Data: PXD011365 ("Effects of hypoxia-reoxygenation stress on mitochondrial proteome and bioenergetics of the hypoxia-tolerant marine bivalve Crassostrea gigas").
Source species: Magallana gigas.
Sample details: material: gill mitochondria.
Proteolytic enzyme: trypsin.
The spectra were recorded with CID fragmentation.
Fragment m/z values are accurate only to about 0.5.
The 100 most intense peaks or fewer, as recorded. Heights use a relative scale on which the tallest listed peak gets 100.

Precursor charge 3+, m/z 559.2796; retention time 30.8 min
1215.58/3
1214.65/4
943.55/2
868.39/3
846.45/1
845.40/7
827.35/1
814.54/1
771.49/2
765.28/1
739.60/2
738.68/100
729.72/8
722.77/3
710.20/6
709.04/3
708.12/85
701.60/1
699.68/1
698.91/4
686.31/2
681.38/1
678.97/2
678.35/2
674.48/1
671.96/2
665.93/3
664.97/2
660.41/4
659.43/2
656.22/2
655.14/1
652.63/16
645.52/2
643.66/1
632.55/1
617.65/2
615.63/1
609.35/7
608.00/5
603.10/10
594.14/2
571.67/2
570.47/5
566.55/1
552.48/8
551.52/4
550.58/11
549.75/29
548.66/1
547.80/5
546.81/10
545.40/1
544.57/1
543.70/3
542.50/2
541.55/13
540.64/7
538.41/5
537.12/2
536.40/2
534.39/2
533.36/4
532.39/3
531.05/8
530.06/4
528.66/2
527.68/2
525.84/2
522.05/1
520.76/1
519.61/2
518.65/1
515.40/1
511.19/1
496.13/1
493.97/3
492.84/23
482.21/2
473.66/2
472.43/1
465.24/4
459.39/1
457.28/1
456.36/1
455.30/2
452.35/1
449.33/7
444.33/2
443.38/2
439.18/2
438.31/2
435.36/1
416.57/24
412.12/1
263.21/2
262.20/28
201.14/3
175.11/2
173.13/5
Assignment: SLGDVEEDKRGIDSR
Est. probability: 99%
Theoretical neutral mass: 1674.8173 Da | Cleavages seen: 6 of 14 | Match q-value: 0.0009
Assigned peaks: a2 at 173.13 | b2 at 201.14 | y2 at 262.20 | y7(2+) at 416.57 | y13(3+) at 492.84 | y9(2+) at 538.41 | y10(2+) at 603.10 | y11(2+) at 652.63 | b13(2+) at 708.12 | y13-18(2+) or y13-17(2+) at 729.72 | y13(2+) at 738.68 | b8 at 845.40 | b8+i at 846.45